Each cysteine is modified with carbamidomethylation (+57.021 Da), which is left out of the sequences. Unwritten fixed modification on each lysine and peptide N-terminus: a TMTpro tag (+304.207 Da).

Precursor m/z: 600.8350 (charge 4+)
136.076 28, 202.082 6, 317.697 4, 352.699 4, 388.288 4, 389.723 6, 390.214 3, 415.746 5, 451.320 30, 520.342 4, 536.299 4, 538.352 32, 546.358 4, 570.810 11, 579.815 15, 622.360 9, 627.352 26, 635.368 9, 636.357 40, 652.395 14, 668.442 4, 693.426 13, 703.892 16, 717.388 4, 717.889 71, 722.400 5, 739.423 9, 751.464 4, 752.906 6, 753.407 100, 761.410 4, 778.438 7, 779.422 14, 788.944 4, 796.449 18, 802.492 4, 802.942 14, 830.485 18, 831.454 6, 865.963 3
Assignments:
  753.407 b12++
  717.889 b11++
  636.357 b10++
  538.352 y2+
  451.320 y1+
  136.076 immonium Y
  627.352 b10-H2O++
  830.485 b5+
  796.449 y5+
  579.815 b9++
  779.422 y5-NH3+
  652.395 y3+
  802.942 b13++
  693.426 b4+
  570.810 b9-H2O++
  635.368 y3-NH3+
  739.423 y4+
  778.438 y5-H2O+
  831.454 b14++
  202.082 internal SN
  389.723 y5-H2O++
  415.746 b5++
  722.400 y4-NH3+
  802.492 a5+
  317.697 y3-H2O++
  546.358 b3+
  536.299 b8++
  520.342 y2-H2O+
  390.214 y5-NH3++
  865.963 b15-H2O++
Top candidate: AVAFHPSGSLYAVGSNSK
Reliability: very strong
Lower-ranked matches: n/a
Calculated mass: 2399.3094 Da | Bond coverage: 13 of 17 | From protein: WD repeat-containing protein 47 (Wdr47, Q8CGF6) | Residues: 612-629

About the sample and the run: Sample source (organism): Mus musculus. Recorded for this sample: extract: streptavidin-enriched biotinylated proteins; fraction: fraction 10. Protein cleavage by trypsin. The data were collected using HCD fragmentation.